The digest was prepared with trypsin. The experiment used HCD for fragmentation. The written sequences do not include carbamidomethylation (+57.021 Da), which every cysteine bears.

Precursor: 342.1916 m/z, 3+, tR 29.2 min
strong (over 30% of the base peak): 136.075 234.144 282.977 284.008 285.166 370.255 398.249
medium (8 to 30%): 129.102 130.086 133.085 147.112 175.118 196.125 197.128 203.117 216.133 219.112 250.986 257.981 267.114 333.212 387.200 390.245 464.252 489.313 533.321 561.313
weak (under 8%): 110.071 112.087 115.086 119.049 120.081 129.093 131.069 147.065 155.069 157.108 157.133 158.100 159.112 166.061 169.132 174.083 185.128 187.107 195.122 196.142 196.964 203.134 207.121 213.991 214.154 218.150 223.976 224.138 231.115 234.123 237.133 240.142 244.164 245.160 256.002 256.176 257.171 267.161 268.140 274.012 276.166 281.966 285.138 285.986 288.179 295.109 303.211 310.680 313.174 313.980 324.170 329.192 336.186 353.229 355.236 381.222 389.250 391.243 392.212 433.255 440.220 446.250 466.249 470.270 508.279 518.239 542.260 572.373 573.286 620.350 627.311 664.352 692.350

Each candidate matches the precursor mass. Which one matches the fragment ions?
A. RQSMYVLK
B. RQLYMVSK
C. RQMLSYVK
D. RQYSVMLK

B; RQLYMVSK. Tally of matched b and y ions: 2 for A, 9 for B, 2 for C and 5 for D.

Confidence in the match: confident, 99%
Marked peaks:
  112.087 R-NH3 immonium
  129.102 y1-H2O
  130.086 y1-NH3
  136.075 Y immonium
  147.112 y1
  159.112 internal VS-CO
  187.107 internal VS
  216.133 y2-H2O
  231.115 internal MV
  234.144 y2
  257.171 a2
  267.114 internal YM-CO
  268.140 b2-NH3
  285.166 b2
  295.109 internal YM
  333.212 y3
  336.186 precursor-H2O(3+)
  370.255 a3
  381.222 b3-NH3
  398.249 b3
  464.252 y4
  533.321 a4
  561.313 b4
  627.311 y5
  692.350 b5